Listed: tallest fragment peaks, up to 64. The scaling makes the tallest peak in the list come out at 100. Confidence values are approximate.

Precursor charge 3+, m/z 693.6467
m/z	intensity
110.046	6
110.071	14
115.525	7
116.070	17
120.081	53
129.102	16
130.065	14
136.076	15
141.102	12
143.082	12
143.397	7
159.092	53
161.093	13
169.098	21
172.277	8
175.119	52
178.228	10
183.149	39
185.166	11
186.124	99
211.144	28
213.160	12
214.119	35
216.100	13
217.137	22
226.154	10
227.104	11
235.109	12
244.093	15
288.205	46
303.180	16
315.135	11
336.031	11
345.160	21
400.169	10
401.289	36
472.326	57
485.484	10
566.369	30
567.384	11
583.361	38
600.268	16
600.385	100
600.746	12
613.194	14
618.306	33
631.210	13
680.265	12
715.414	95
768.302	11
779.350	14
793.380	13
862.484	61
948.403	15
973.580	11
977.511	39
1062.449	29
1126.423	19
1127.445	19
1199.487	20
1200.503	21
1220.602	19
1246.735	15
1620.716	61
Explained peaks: imm(H) (110.071); imm(F) (120.081); imm(W) (159.092); y1 (175.119); a2 (186.124); b2 (214.119); y2 (303.180); b3 (345.160); y4 (618.306); y8 (1126.423); y9-CH4SO (1199.487); y12 (1620.716)
Likeliest peptide: NVMIPIFHDMM(ox)DWEQR selected as M+1 - 0.35; alternatively NVMIPIFHDM(ox)MDWEQR selected as M+1 - 0.25
The site of the modification is ambiguous.

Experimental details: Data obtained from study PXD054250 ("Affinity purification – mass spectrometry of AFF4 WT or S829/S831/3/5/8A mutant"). The biological source of the sample is Homo sapiens. Recorded for this sample: strain: HEK293T; material: cells; treatment: insulin; dose: 100 nM; time: 30 min; extract: anti-FLAG immunoprecipitation. Proteins were digested with trypsin. Measured on Orbitrap Fusion Lumos. These are deconvoluted peaks, so an ion of higher charge, the precursor included, can appear at its 1+ m/z.